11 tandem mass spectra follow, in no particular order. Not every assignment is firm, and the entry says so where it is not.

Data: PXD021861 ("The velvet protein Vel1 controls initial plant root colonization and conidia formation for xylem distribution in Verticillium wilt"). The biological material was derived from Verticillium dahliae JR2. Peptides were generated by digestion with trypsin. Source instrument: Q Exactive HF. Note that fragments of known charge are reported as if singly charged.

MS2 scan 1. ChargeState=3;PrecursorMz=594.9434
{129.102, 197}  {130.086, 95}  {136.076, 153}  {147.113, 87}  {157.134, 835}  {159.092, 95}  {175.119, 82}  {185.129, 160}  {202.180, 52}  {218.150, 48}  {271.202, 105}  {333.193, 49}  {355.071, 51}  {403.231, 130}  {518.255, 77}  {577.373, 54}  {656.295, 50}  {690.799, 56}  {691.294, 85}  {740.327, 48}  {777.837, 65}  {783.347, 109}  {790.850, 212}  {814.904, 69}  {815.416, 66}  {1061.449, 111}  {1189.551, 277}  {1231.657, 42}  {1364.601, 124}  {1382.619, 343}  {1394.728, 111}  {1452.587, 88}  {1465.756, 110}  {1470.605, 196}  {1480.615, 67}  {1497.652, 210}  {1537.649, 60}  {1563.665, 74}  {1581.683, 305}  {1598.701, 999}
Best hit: AITDAASVQEQLDANAK with a calcium ion in place of two protons (+37.947 Da) (unlocalised) (probable, 90%)
Peak assignments:
mz,ion
147.113,y1
218.150,y2
403.231,y4
518.255,y5
656.295,y12^2+
1382.619,y13
1497.652,y14
1598.701,y15
185.129,b2
129.102,y1-H2O
130.086,y1-NH3
1480.615,y14-NH3
740.327,y14-H2O^2+
1581.683,y15-NH3
790.850,y15-H2O^2+
157.134,a2

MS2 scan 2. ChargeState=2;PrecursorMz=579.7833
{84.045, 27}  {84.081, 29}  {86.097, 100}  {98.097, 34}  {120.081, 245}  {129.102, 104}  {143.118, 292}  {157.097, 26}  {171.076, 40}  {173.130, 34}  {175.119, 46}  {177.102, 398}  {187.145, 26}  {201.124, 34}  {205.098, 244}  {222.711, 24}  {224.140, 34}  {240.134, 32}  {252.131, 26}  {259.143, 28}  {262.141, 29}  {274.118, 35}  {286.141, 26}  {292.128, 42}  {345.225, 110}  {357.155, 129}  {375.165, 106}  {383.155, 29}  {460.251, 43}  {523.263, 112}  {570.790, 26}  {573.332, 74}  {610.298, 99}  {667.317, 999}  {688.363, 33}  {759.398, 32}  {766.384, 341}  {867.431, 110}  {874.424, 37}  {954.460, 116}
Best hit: GFSTVGSGFGSR (confident, 99%)
Peak assignments:
mz,ion
175.119,y1
523.263,y5
610.298,y6
667.317,y7
766.384,y8
867.431,y9
954.460,y10
205.098,b2
292.128,b3
274.118,b3-H2O
375.165,b4-H2O
177.102,a2
129.102,int VG-CO
157.097,int VG
173.130,int TV-CO
201.124,int TV
120.081,imm(F)

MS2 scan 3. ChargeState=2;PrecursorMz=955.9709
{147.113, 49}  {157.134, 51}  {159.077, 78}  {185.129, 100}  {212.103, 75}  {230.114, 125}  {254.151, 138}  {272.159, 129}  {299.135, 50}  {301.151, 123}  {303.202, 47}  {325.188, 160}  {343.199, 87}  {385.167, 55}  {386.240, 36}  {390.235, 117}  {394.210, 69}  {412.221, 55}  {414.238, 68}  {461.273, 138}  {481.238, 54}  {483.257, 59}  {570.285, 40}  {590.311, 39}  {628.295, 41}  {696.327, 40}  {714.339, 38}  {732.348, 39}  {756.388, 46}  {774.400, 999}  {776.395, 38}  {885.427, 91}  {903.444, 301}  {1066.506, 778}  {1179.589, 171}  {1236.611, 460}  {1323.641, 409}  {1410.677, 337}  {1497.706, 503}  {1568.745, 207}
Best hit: LASAASSSGIYEPSEASGVK (confident, 99%)
Peak assignments:
mz,ion
147.113,y1
303.202,y3
390.235,y4
461.273,y5
590.311,y6
774.400,y8
903.444,y9
1066.506,y10
1179.589,y11
1236.611,y12
1323.641,y13
1410.677,y14
1497.706,y15
1568.745,y16
185.129,b2
272.159,b3
343.199,b4
414.238,b5
732.348,b9
756.388,y8-H2O
885.427,y9-H2O
254.151,b3-H2O
325.188,b4-H2O
483.257,b6-H2O
570.285,b7-H2O
714.339,b9-H2O
157.134,a2
386.240,a5
159.077,int AS
212.103,int ASA-H2O
230.114,int ASA
301.151,int ASAA

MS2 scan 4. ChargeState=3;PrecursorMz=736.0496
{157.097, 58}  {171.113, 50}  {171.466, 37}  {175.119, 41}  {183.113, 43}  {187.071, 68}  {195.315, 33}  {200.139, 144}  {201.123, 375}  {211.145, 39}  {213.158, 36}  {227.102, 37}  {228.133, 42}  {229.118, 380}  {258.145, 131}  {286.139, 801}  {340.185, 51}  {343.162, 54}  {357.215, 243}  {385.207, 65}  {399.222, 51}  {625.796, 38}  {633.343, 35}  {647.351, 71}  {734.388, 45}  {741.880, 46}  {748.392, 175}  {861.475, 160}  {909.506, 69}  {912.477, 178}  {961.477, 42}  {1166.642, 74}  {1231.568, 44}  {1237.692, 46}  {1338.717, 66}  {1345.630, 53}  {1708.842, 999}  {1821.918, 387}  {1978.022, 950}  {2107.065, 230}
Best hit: VEGVLPELVGGSADLTGSNLTR with a sodium ion in place of a proton (+21.982 Da) (unlocalised) (possible, 40%)
Peak assignments:
mz,ion
175.119,y1
647.351,y6
748.392,y7
861.475,y8
741.880,y15^2+
1708.842,y17
1821.918,y18
1978.022,y20
2107.065,y21
229.118,b2
286.139,b3
385.207,b4
201.123,a2
258.145,a3
357.215,a4
157.097,int GV
187.071,int EG
200.139,int NL-CO
211.145,int LP
213.158,int VL
227.102,int PE
228.133,int NL
340.185,int LPE
399.222,int EGVL

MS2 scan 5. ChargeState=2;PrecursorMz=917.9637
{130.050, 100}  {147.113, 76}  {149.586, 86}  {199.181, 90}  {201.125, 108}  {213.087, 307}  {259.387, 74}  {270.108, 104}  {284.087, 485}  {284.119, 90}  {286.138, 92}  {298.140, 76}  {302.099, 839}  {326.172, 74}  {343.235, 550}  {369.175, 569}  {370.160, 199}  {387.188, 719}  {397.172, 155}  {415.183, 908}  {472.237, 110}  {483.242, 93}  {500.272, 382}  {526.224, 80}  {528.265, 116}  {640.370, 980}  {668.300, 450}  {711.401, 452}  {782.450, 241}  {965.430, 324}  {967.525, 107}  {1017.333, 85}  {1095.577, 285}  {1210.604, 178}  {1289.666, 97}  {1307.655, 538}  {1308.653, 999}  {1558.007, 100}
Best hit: EGDILPN(deam)GANAAAPAEPVK (probable, 90%)
Peak assignments:
mz,ion
147.113,y1
343.235,y3
640.370,y6
711.401,y7
782.450,y8
967.525,y10
1095.577,y12
1210.604,y13
1307.655,y14
302.099,b3
415.183,b4
528.265,b5
1289.666,y14-H2O
284.087,b3-H2O
397.172,b4-H2O
965.430,b10-NH3
387.188,a4
500.272,a5
213.087,int PN(deam)
270.108,int PN(deam)G
286.138,int GDI
298.140,int PAE
326.172,int LPN(deam)
369.175,int APAE
526.224,int PN(deam)GANA

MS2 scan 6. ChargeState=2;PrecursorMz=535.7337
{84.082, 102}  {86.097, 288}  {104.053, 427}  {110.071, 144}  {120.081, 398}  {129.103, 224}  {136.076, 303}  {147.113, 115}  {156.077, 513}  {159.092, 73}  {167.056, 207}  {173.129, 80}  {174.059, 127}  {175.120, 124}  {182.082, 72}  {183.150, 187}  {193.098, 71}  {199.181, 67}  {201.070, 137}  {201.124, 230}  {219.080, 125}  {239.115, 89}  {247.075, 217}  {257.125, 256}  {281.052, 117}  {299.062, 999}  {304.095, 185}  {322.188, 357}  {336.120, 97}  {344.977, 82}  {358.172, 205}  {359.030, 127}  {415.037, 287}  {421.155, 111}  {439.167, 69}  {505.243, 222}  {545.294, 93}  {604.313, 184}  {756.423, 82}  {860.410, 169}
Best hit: MDGYVFTTH (confident, 99%)
Peak assignments:
mz,ion
156.077,y1
257.125,y2
358.172,y3
505.243,y4
604.313,y5
247.075,b2
304.095,b3
239.115,y2-H2O
219.080,a2
336.120,int DGY
104.053,imm(M)
110.071,imm(H)
120.081,imm(F)
136.076,imm(Y)

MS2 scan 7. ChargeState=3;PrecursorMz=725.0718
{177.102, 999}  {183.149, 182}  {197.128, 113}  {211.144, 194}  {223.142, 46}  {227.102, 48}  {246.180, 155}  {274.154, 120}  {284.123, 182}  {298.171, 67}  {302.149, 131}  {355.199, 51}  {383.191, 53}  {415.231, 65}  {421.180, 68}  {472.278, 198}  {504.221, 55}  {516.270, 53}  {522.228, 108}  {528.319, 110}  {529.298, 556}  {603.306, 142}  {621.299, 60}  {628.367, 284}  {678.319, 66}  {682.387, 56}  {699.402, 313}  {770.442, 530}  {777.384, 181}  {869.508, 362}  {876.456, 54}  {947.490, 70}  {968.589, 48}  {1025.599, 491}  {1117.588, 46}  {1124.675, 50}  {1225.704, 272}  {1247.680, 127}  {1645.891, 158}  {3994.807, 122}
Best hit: (cam)-FPLIPGHETVGVVAAVGPEVK (likely, 70%)
Peak assignments:
mz,ion
246.180,y2
472.278,y4
529.298,y5
628.367,y6
699.402,y7
770.442,y8
869.508,y9
968.589,y10
1025.599,y11
1124.675,y12
1225.704,y13
1645.891,y17
302.149,b2
415.231,b3
528.319,b4
682.387,b6
516.270,b9-H2O^2+
177.102,a1
274.154,a2
183.149,int PL-CO
211.144,int PL
227.102,int PE
284.123,int GPE
383.191,int VGPE
421.180,int PGHE
522.228,int PGHET
621.299,int PGHETV

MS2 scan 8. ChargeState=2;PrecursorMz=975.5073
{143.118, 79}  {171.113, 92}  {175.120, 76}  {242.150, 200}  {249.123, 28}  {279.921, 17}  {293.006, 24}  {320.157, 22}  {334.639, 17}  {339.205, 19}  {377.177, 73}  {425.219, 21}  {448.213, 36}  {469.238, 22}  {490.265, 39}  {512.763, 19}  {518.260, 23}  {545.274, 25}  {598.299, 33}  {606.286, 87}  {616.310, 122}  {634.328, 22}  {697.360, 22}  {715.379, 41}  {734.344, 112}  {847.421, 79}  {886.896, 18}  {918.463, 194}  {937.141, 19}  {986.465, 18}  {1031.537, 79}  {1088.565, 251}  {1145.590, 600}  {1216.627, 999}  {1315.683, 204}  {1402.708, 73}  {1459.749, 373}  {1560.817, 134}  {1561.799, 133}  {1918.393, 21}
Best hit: AVAFTGSVAGGLAIQSAASDR selected as M+1 (confident, 99%)
Peak assignments:
mz,ion
175.120,y1
377.177,y3
448.213,y4
606.286,y6
734.344,y7
847.421,y8
1088.565,y11
1145.590,y12
1216.627,y13
1315.683,y14
1402.708,y15
1459.749,y16
1560.817,y17
171.113,b2
242.150,b3
490.265,b5
634.328,b7
918.463,b11
1031.537,b12
616.310,b7-H2O
715.379,b8-H2O
143.118,a2
249.123,int FT
320.157,int AFT

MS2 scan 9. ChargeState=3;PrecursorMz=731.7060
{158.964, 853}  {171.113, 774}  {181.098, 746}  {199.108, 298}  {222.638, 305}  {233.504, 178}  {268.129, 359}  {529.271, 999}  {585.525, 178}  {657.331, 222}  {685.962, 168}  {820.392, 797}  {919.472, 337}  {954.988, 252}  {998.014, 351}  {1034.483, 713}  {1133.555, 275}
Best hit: PTSPPRQPQAVDVYQPQER (probable, 90%)
Peak assignments:
mz,ion
529.271,y4
657.331,y5
820.392,y6
919.472,y7
1034.483,y8
1133.555,y9
998.014,y17^2+
199.108,b2
181.098,b2-H2O
268.129,b3-H2O
171.113,a2

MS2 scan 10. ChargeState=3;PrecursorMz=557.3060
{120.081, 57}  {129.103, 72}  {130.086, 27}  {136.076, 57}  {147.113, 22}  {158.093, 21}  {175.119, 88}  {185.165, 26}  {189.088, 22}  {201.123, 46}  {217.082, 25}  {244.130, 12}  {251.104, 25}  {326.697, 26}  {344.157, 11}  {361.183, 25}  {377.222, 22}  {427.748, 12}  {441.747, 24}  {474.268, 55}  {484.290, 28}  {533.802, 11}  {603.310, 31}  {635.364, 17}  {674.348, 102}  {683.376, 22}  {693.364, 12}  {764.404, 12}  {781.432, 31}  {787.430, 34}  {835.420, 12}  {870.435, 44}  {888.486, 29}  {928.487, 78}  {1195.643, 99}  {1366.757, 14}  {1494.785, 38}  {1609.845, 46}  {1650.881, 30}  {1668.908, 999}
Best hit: RRPIEETIAELGER selected as M+1 (confident, 99%)
Peak assignments:
mz,ion
175.119,y1
361.183,y3
474.268,y4
603.310,y5
674.348,y6
787.430,y7
888.486,y8
326.697,b5^2+
781.432,b6
441.747,b7^2+
533.802,b9^2+
1195.643,b10
683.376,b12^2+
1494.785,b13
158.093,y1-NH3
344.157,y3-NH3
635.364,b5-NH3
764.404,b6-NH3
1668.908,precursor

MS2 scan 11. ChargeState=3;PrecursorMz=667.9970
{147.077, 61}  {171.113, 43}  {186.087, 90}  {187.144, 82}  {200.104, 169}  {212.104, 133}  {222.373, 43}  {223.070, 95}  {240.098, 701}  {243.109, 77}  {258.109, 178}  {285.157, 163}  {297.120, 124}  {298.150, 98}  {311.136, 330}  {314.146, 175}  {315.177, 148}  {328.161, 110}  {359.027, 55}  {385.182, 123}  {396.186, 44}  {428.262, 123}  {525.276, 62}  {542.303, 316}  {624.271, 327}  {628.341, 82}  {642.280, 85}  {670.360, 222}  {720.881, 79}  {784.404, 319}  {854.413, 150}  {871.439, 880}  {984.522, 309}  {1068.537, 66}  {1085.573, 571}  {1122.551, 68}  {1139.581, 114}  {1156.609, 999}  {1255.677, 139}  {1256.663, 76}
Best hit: HPPVAGEDDVIFSPHEVR selected as M+1 (possible, 60%)
Peak assignments:
mz,ion
871.439,y7
984.522,y8
542.303,y9^2+
854.413,y7-NH3
240.098,int AGE-H2O
258.109,int AGE